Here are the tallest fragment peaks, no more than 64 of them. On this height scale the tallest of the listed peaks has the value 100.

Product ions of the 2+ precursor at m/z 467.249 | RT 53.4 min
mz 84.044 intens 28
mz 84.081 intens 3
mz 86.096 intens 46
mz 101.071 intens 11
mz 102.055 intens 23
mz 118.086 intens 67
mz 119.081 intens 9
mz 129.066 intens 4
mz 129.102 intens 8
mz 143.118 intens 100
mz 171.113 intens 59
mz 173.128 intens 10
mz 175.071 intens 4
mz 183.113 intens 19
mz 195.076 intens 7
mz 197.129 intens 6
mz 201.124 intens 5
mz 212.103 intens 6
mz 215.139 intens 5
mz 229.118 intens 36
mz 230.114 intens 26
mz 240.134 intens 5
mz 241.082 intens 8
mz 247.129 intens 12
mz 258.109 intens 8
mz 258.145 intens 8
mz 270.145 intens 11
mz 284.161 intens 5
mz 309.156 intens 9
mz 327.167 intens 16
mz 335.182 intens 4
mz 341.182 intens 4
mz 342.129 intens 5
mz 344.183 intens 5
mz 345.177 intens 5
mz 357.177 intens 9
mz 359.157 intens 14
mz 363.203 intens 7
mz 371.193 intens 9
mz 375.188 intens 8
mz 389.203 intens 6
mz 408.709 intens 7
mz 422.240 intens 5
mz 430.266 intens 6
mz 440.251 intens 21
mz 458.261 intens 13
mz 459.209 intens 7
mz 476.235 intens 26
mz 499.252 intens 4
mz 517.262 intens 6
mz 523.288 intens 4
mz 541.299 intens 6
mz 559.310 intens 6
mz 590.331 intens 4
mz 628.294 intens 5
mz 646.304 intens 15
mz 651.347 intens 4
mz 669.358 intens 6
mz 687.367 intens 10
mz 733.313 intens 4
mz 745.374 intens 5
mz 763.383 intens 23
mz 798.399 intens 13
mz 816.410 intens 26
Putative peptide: AVSSITQEV
Certainty: 99%
PTMs: none | Formula: C39H68N10O16 | Matched intensity: 82% | Backbone bonds with an ion: 7 of 8 | Measured neutral mass: 932.483 Da
Labelled peaks: E-H2O immonium at 84.044 | L/I immonium at 86.096 | Q immonium at 101.071 | E immonium at 102.055 | y1 at 118.086 | a2 at 143.118 | b2 at 171.113 | int SI-CO at 173.128 | int SS at 175.071 | int SI-H2O at 183.113 | int IT-H2O at 197.129 | int SI at 201.124 | int TQ-H2O at 212.103 | int IT at 215.139 | y2-H2O at 229.118 | int TQ at 230.114 | b3-H2O at 240.134 | y2 at 247.129 | int QE at 258.109 | b3 at 258.145 | b4-H2O at 327.167 | b4 at 345.177 | y3-H2O at 357.177 | int TQE at 359.157 | y3 at 375.188 | int SSIT at 389.203 | a5 at 430.266 | b5-H2O at 440.251 | b5 at 458.261 | y4-NH3 at 459.209 | y4 at 476.235 | b6-H2O at 541.299 | b6 at 559.310 | b7-H2O at 669.358 | b7 at 687.367 | y7-H2O at 745.374 | y7 at 763.383 | b8-H2O at 798.399 | b8 at 816.410

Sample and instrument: The sample analysed here came from Homo sapiens. Recorded for this sample: run type: fraction series; strain: SK-N-MC expressing HLA-A*02:01; material: cells; health: Ewing sarcoma; treatment: interferon gamma; dose: 100 IU/mL; time: 24 h; extract: HLA class I peptides (bb7.2 immunoprecipitation); fraction: 4. The peptides under study were measured in the absence of a protease digestion step. Fragmentation was carried out by HCD, with Orbitrap Fusion as the instrument.